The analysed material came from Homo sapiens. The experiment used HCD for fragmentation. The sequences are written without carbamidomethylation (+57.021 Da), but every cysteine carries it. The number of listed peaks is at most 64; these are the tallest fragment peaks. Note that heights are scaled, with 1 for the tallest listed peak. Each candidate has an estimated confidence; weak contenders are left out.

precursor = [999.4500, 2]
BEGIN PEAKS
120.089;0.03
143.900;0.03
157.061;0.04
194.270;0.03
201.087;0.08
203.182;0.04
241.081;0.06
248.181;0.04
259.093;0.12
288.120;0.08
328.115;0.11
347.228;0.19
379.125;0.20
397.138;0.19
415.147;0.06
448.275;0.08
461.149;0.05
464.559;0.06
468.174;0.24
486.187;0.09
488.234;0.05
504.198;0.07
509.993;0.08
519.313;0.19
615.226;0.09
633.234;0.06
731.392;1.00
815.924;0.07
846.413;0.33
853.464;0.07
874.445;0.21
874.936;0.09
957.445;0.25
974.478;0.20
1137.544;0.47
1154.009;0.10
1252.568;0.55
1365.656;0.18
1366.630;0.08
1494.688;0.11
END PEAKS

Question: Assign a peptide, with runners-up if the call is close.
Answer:
1) EESSAELDYQDPDATSLK - firm, 99%

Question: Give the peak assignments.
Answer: 201.087 int. AE, 241.081 b2-H2O+, 259.093 b2+, 288.120 int. SAE, 328.115 b3-H2O+, 347.228 y3+, 415.147 b4-H2O+, 448.275 y4+, 486.187 b5-H2O+, 504.198 b5+, 519.313 y5+, 615.226 b6-H2O+, 633.234 b6+, 731.392 y7+, 846.413 y8+, 957.445 y9-NH3+, 974.478 y9+, 1137.544 y10+, 1252.568 y11+, 1365.656 y12+, 1494.688 y13+

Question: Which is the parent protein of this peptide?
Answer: Chromodomain-helicase-DNA-binding protein 1-like (CHD1L, Q86WJ1), residues 701 to 718.

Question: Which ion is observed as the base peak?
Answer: The ion y7+ accounts for m/z 731.392: the last 7 residues (PDATSLK), charge 1+.

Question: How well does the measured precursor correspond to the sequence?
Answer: The calculated m/z equals 999.4447; accordingly, the error equals +5.3 ppm.

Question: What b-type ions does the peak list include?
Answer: b2, b5 and b6.